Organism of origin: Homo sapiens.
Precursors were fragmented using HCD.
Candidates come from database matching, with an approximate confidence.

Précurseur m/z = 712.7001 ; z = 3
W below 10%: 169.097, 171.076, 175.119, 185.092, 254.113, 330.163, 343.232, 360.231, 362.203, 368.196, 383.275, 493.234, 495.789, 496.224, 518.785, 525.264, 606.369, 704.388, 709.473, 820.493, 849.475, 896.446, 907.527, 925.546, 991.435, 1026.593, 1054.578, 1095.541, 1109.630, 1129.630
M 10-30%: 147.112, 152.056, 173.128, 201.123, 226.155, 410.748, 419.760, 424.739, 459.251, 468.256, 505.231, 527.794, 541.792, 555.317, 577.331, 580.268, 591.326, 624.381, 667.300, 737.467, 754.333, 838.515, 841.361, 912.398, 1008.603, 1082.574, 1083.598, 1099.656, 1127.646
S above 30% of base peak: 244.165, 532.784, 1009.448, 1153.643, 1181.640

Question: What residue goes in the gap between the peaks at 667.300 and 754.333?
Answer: Measured gap 87.033 versus residue mass 87.032: a match to serine (S).

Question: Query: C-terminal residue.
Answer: Arginine, symbol R.

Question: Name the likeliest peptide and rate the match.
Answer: RLLGPSLTSTTPASSSSGSSSR
Chance of being right: 0.99

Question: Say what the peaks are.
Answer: y11 (1009.448) | y9 (841.361) | internal-SL-CO (173.128) | b7 (737.467) | b11-H2O^2 (555.317) | y11^2 (505.231) | b11 (1127.646) | y10 (912.398) | y8 (754.333) | y7 (667.300) | b8^2 (419.760) | b6 (624.381) | internal-SL (201.123) | b8 (838.515) | y6 (580.268) | internal-PA (169.097) | b9 (925.546) | internal-PS (185.092) | b6-H2O (606.369) | y5 (493.234) | y11-H2O (991.435) | y1 (175.119) | b10 (1026.593) | b9-H2O (907.527) | a7 (709.473) | b3 (383.275) | y11-H2O^2 (496.224) | b11-H2O (1109.630) | b7-H2O^2 (360.231)